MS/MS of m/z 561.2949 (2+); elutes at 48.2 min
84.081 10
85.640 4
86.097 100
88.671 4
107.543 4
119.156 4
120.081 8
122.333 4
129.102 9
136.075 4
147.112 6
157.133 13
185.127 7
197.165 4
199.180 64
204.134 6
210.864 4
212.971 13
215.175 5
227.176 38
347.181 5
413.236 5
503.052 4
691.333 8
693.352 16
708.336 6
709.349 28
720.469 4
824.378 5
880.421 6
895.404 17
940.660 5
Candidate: LLADP(+15.99)SGTFGK
Assignment confidence: 70%
Also possible: nothing close
Measured neutral mass: 1120.575 Da
Fragment assignments: 147.112 (y1 +K), 204.134 (y2 +G), 709.349 (y7), 824.378 (y8 +D), 895.404 (y9 +A), 227.176 (b2 +LL), 413.236 (b4 +AD), 129.102 (y1-H2O), 691.333 (y7-H2O), 199.180 (a2), 157.133 (internal-LA-CO), 185.127 (internal-LA), 84.081 (imm. K-NH3), 86.097 (imm. L/I), 120.081 (imm. F)

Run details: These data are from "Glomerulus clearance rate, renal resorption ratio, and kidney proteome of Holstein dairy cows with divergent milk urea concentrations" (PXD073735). Sample from Bos taurus. Sample details: strain: German Holstein; material: kidney cortex and medulla; medium: total mixed ration, 15% crude protein. Proteolysis was carried out with trypsin. Source instrument: Q Exactive HF.